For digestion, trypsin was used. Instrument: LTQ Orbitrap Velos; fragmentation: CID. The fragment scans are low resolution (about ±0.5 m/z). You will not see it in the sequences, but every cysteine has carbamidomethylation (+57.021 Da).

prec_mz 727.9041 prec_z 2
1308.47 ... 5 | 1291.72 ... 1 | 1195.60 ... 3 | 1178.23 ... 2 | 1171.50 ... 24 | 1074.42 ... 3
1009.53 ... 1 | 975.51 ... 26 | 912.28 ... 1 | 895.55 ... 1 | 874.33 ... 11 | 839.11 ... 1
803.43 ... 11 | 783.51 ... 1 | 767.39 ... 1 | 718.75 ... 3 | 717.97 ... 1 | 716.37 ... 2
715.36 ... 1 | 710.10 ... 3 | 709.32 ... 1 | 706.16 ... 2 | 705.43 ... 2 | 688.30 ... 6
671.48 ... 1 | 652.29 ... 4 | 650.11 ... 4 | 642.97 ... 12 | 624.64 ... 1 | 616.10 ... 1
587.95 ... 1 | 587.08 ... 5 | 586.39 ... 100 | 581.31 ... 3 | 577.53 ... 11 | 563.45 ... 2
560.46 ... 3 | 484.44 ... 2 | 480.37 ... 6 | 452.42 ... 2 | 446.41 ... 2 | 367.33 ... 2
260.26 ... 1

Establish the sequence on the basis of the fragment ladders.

For the precursor at m/z 727.9041 in charge state 2+, the neutral mass is 1453.794 Da.

y series, C-terminal residue first, counted from water plus a proton (19.018):
y ion 446.41: +427.39 = residues not identified by this step
y ion 560.46: +114.05 = N
y ion 688.30: +127.84 = K/Q
y ion 803.43: +115.13 = D
y ion 874.33: +70.90 = A
y ion 975.51: +101.18 = T
y ion 1074.42: +98.91 = V
y ion 1171.50: +97.08 = P
Intact peptide (MH+) less the final y ion: 283.30 = possibly P + W

b-ion series, N-terminus onward, starting at 1.007 (a proton):
b ion 480.37: +479.36 = residues not identified by this step
b ion 581.31: +100.94 = T
b ion 652.29: +70.98 = A
b ion 767.39: +115.10 = D
b ion 1195.60: +428.21 = residues not identified by this step
b ion 1308.47: +112.87 = L/I
(MH+ - H2O) less the final b ion: 128.32 = K/Q

Between the cleavages of b 1195.60 and y 446.41, by the precursor mass: 186.20 = W

Sequence with mass gaps: [gap 283.30]PVTAD(K/Q)NWL(K/Q). L is written for L/I.

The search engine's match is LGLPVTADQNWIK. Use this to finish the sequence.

Gap 283.30 -> LGL (283.190)
Peptide mass: 1453.793 Da (calculated).

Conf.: 0.99
Peak assignments: {"y3": 446.41, "a5": 452.42, "b5": 480.37, "y4": 560.46, "y10-H2O++": 577.53, "b6": 581.31, "y10++": 586.39, "y11++": 642.97, "b7": 652.29, "y5": 688.30, "prec-H2O++": 718.75, "b8": 767.39, "y6": 803.43, "y7": 874.33, "y8": 975.51, "y9": 1074.42, "y10": 1171.50, "b11": 1195.60, "b12": 1308.47}